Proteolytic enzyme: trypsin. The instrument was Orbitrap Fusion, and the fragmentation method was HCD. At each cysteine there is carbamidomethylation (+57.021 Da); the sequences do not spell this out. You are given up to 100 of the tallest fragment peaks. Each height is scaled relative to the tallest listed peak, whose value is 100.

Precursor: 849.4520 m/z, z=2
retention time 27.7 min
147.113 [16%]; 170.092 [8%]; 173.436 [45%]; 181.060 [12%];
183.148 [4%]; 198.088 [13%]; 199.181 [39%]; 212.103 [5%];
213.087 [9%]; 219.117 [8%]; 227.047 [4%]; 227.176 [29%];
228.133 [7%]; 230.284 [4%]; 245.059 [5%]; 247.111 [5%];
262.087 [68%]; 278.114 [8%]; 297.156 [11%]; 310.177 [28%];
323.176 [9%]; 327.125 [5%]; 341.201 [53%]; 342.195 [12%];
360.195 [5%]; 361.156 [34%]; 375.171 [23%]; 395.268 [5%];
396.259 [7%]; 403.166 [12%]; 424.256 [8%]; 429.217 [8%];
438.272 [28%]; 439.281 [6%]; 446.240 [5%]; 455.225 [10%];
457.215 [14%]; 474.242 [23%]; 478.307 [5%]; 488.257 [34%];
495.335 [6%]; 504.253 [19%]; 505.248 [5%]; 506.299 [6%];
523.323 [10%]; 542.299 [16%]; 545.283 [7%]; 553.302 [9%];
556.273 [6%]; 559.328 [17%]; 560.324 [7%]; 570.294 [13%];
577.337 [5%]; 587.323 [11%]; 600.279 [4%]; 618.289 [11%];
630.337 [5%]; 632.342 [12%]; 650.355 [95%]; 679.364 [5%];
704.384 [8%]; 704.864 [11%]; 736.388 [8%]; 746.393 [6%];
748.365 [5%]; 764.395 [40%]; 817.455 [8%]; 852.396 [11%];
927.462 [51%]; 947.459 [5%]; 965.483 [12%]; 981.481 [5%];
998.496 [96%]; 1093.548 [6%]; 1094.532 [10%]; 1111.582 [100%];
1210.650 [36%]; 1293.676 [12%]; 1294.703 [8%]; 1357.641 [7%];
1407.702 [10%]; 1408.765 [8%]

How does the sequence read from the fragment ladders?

At charge 2+, a precursor m/z of 849.4520 gives a neutral mass of 1696.889 Da.

Series: y; read from: C-terminus; start: water plus a proton (19.018):
y1 147.113: +128.095 = K
y2 310.177: +163.064 = Y
y3 438.272: +128.095 = K
y4 553.302: +115.030 = D
y5 650.355: +97.053 = P
y6 764.395: +114.040 = N
y7 927.462: +163.067 = Y
y8 998.496: +71.034 = A
y9 1111.582: +113.086 = L/I
y10 1210.650: +99.068 = V
Gap from the last y ion to MH+: 487.25 = residues left unassigned

b ladder (N-terminus first), start = proton (1.007):
b2 227.176: +226.169 = tentatively L/I + L/I
b4 488.257: +261.081 = a gap consistent with C(+57.02) + T, or M(+15.99) + N
b5 587.323: +99.066 = V

So far the sequence reads {226.169}{261.081}VLAYNPDKYK, with masses in place of the unread parts. Mass does not tell L from I, so L stands for either.

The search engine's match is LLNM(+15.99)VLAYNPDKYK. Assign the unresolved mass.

226.169: LL, 226.168 by calculation
261.081: NM(+15.99), 261.078 by calculation
Total: 1696.886 Da calculated, 1696.889 Da from the precursor.

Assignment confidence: confident, 99%
Fragment matches:
147.113	y1
310.177	y2
438.272	y3
553.302	y4
650.355	y5
764.395	y6
927.462	y7
998.496	y8
1111.582	y9
1210.650	y10
227.176	b2
488.257	b4
587.323	b5
632.342	y5-H2O
455.225	y7-H2O++
424.256	b4-CH4SO
523.323	b5-CH4SO
570.294	b5-NH3
199.181	a2
559.328	a5
817.455	prec-CH4SO++
212.103	int. NP
213.087	int. PD
219.117	int. M(+15.99)V-CO
228.133	int. LN
247.111	int. M(+15.99)V
262.087	int. NM(+15.99)
278.114	int. YN
360.195	int. M(+15.99)VL
361.156	int. NM(+15.99)V
375.171	int. LNM(+15.99)
474.242	int. LNM(+15.99)V